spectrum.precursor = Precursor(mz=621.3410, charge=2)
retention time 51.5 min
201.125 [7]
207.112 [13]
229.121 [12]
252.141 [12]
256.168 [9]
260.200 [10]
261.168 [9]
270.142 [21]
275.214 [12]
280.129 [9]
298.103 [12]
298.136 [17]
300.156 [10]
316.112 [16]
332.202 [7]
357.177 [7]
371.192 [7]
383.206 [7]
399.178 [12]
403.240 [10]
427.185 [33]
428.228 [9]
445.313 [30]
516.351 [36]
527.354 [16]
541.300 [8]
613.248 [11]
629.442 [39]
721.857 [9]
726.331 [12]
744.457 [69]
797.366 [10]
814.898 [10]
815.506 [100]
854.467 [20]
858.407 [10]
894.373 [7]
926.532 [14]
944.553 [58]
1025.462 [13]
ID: [Gln->pyro-Glu]-QSVEADIAGLKK, probability 99%
Elemental formula: C54H92N14O19; Precursor error: +0.9 ppm; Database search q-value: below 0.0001
Peak annotations:
270.14,a_3
280.13,b_3-H2O
298.10,int. EAD-H2O
298.14,b_3
300.16,int. VEA
316.11,int. EAD
357.18,int. DIAG
371.19,int. ADIA
427.19,b_4
445.31,y_4
516.35,y_5
613.25,b_6
629.44,y_6
726.33,b_7
744.46,y_7
797.37,b_8
815.51,y_8
926.53,y_9-H2O
944.55,y_9

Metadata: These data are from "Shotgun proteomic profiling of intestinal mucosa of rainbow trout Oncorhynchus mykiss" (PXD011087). organism=Oncorhynchus mykiss. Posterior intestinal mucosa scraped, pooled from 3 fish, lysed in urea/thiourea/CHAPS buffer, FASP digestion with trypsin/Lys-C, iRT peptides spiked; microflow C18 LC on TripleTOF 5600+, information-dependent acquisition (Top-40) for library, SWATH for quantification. Sample conditions: material: posterior intestinal mucosa; treatment: Yersinia ruckeri biotype 1 (CSF007-82) bath exposure; time: 3 days post exposure; extract: FASP tryptic digest. Proteins were cut into peptides with trypsin. Instrument of acquisition: TripleTOF 5600.